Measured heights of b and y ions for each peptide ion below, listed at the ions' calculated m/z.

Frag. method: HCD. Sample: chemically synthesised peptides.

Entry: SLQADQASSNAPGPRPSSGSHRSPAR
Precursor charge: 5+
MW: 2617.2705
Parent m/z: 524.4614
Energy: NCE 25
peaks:
515.938	100 y15+++
635.653	94 y19+++
606.642	65 y18+++
577.631	34 y17+++
659.332	25 y20+++
539.617	15 y16+++
643.305	15 b6+
201.123	14 b2+
515.246	12 b5+
714.342	8 b7+
740.360	8 y22+++
329.182	6 b3+
483.587	5 y14+++
521.263	4 y10++
400.219	4 b4+
175.119	2 y1+
172.108	2 y3++

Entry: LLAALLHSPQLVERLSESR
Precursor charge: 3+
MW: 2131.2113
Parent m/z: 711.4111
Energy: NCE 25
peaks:
769.408	100 y13++
825.950	57 y14++
953.529	46 y17++
700.878	45 y12++
882.492	29 y15++
936.041	24 b17++
369.250	22 b4+
262.151	20 y2+
482.334	19 b5+
227.175	18 b2+
657.362	16 y11++
595.418	13 b6+
732.477	10 b7+
175.119	10 y1+
298.213	9 b3+

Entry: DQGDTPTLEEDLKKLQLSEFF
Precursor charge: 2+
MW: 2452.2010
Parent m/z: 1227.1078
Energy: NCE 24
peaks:
1019.541	100 y17++
1144.568	75 b20++
969.017	68 y16++
1169.594	66 y20++
1071.034	62 b19++
962.997	48 b17++
1105.565	30 y19++
517.189	26 b5+
1006.513	22 b18++
1011.551	15 y8+
770.372	13 y6+
1252.730	12 y10+
244.093	10 b2+
906.455	10 b16++
828.373	10 b8+
957.416	10 b9+
642.313	10 y5+
1139.646	8 y9+
1201.485	7 b11+
416.141	7 b4+
1086.459	6 b10+
313.155	5 y2+
1077.054	5 y18++
883.456	5 y7+
715.289	5 b7+
1314.570	4 b12+
529.229	4 y4+
1367.757	3 y11+
1496.800	3 y12+
301.114	3 b3+
166.086	1 y1+

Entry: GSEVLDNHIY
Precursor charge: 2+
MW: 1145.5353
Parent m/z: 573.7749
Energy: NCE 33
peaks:
774.378	100 y6+
274.103	93 b3+
661.294	63 y5+
145.061	44 b2+
873.446	41 y7+
432.224	33 y3+
546.267	31 y4+
373.172	31 b4+
182.081	20 y1+
387.693	8 y6++
1002.489	7 y8+
295.165	7 y2+
852.385	6 b8+
486.256	3 b5+
965.469	2 b9+
437.227	2 y7++

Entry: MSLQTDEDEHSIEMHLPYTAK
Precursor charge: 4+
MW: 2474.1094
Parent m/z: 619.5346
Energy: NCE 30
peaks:
579.314	100 y5+
1008.454	65 y17++
672.639	44 y17+++
219.080	42 b2+
147.113	36 y1+
692.398	29 y6+
957.931	21 y16++
829.457	17 y7+
715.325	16 y18+++
835.896	16 y14++
218.150	14 y2+
900.417	14 y15++
319.198	14 y3+
713.861	9 y12++
778.382	9 y13++
753.020	9 y19+++
782.030	8 y20+++
960.497	8 y8+
638.956	8 y16+++
645.332	7 y11++
1072.484	7 y18++
332.164	6 b3+

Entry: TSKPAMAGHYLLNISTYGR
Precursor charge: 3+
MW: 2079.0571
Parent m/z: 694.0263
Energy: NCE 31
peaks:
882.448	100 y16++
810.410	52 y7+
923.495	37 y8+
1036.579	34 y9+
583.283	34 y5+
1199.642	28 y10+
522.750	28 b10++
175.119	16 y1+
441.219	15 b9++
744.371	14 b8+
833.922	13 y15++
696.367	12 y6+
798.404	11 y14++
579.292	11 b11++
1393.722	10 y12+
881.430	9 b9+
697.365	9 y12++
668.854	9 y11++
496.251	8 y4+
635.834	7 b12++

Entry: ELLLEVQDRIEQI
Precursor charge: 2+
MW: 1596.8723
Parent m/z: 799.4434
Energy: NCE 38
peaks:
243.134	100 b2+
1129.585	42 y9+
1000.542	35 y8+
1242.669	29 y10+
356.218	29 b3+
901.474	25 y7+
658.388	16 y5+
773.415	10 y6+
1355.753	10 y11+
1096.600	8 b9+
1338.726	5 b11+
132.102	4 y1+
260.160	3 y2+
469.302	2 b4+
598.345	1 b5+
389.203	1 y3+

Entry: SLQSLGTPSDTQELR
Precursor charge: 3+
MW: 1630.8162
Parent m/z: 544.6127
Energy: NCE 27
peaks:
201.123	100 b2+
473.235	43 y8++
716.357	29 y13++
848.411	24 y7+
329.182	22 b3+
175.119	19 y1+
945.464	18 y8+
761.379	15 y6+
417.246	11 y3+
416.214	10 b4+
288.203	10 y2+
1103.533	7 y10+

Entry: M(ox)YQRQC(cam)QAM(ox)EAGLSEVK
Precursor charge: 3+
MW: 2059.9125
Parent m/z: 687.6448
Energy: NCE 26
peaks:
832.441	100 y8+
703.398	89 y7+
632.361	85 y6+
979.477	82 y9+
541.729	73 b8++
875.914	71 y15++
506.210	67 b7++
1050.514	59 y10+
679.768	56 b10++
615.247	54 b9++
811.885	46 y14++
1011.414	32 b7+
490.242	30 y9++
462.256	29 y4+
246.181	28 y2+
723.324	28 b5+
715.286	27 b11++
1082.451	24 b8+
442.181	24 b6++
957.446	22 y16++
669.805	22 y12++
311.106	21 b2+
743.797	21 b12++
147.113	20 y1+
883.355	18 b6+
525.760	18 y10++
439.165	15 b3+
595.266	14 b4+
575.340	14 y5+
1178.572	7 y11+
800.339	4 b13++
362.166	4 b5++
375.224	4 y3+

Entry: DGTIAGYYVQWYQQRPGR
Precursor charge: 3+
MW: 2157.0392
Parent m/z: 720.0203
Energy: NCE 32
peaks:
886.437	100 y14++
850.918	76 y13++
175.119	28 y1+
274.103	27 b3+
942.979	21 y15++
740.876	16 y11++
822.408	13 y12++
329.193	10 y3+
659.344	8 y10++
387.187	8 b4+
609.810	5 y9++
458.225	4 b5+
545.781	4 y8++
515.246	4 b6+
173.056	3 b2+

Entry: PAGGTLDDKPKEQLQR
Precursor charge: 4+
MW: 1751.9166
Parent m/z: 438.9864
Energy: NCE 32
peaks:
449.759	100 y7++
628.833	90 y10++
898.510	68 y7+
685.375	43 y11++
384.188	34 b5+
571.320	32 y9++
226.119	32 b3+
673.363	31 y5+
169.097	31 b2+
513.806	30 y8++
175.119	30 y1+
792.921	24 y14++
544.320	22 y4+
416.262	20 y3+
303.178	18 y2+
764.410	17 y13++
381.216	16 y9+++
283.140	15 b4+
801.458	14 y6+
457.253	13 y11+++
401.233	13 y6++
497.272	12 b6+
612.299	9 b7+
528.950	8 y14+++
735.899	7 y12++
490.935	6 y12+++

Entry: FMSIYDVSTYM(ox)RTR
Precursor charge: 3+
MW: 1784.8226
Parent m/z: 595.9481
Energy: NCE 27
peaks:
754.364	100 y12++
654.306	25 y10++
819.884	15 y13++
710.848	11 y11++
515.261	8 y8++
279.116	8 b2+
572.774	5 y9++
366.148	3 b3+
175.119	1 y1+
465.727	1 y7++
422.211	1 y6++
276.167	1 y2+